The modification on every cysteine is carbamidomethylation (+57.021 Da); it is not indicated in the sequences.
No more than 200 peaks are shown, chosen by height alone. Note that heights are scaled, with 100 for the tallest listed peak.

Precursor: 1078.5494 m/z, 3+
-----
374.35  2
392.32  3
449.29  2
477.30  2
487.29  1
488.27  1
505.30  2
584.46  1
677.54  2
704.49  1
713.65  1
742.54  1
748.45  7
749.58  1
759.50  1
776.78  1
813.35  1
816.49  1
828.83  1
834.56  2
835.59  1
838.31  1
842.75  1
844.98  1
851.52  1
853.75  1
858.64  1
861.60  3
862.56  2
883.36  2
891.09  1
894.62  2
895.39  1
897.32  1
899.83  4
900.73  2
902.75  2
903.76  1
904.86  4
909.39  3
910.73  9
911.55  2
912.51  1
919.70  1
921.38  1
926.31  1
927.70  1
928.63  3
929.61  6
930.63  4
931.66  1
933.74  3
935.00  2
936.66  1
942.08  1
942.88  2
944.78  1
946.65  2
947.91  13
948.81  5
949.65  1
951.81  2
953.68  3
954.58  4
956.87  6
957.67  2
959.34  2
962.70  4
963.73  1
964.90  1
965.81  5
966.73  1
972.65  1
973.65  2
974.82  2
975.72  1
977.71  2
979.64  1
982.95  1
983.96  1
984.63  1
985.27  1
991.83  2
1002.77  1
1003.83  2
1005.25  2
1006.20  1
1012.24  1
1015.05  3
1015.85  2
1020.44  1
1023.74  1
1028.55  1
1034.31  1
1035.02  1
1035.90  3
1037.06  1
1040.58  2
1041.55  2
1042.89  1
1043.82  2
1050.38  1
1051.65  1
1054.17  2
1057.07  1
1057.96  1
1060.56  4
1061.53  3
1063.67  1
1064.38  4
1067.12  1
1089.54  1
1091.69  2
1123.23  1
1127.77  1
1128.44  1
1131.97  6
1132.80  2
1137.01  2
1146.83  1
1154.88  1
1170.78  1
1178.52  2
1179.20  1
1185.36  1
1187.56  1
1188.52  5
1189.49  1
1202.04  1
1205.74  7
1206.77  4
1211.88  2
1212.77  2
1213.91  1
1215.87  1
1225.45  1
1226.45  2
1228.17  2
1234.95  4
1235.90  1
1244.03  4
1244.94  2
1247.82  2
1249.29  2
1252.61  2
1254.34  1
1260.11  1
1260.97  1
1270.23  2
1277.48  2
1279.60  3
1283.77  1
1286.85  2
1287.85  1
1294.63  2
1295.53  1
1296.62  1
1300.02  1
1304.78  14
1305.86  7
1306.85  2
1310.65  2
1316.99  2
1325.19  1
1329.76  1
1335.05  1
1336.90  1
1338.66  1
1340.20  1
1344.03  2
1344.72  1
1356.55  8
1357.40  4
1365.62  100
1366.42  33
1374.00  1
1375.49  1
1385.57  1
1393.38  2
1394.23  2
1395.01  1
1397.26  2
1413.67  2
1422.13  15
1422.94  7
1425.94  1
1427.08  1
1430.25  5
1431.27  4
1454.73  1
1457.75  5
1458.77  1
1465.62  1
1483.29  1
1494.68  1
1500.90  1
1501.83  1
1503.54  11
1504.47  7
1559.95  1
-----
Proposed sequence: EVYLPEQLSEEELRTIVNETIAEVGASSK (prob. 99%)
Elemental formula: C140H229N35O52 | Share of listed intensity explained: 35% | From protein: Uncharacterized protein YqeY (yqeY, P54464) | Position in protein: 88-116 | Taxon: Bacillus subtilis | Specificity: one end was not made by the enzyme | Residues the ladder does not order: E1-V2, Y3-L4, P5-E11, L13-I16, N18-E19, E23-V24, G25-K29
Peak annotations: {"677.54": "y7", "748.45": "y8", "749.58": "y8 13C", "861.60": "y9", "894.62": "y17 2+", "910.73": "y25 3+", "954.58": "b8-H2O", "959.34": "y18 2+", "962.70": "y10", "963.73": "y10 13C", "1205.74": "y12", "1206.77": "y12 13C", "1304.78": "y13", "1305.86": "y13 13C", "1356.55": "y25-H2O 2+", "1365.62": "y25 2+", "1393.38": "b24 2+", "1422.13": "y26 2+ or b25 2+", "1503.54": "y27 2+"}

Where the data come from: The sample was prepared from Bacillus subtilis subsp. subtilis str. 168. Sample details: strain: 168 trp+; material: cells (intracellular proteins); extract: Lys-C digest; method: LTQ Orbitrap Elite, CID. The experiment used CID for fragmentation. Fragments were measured at unit resolution, so match them within 0.5 m/z.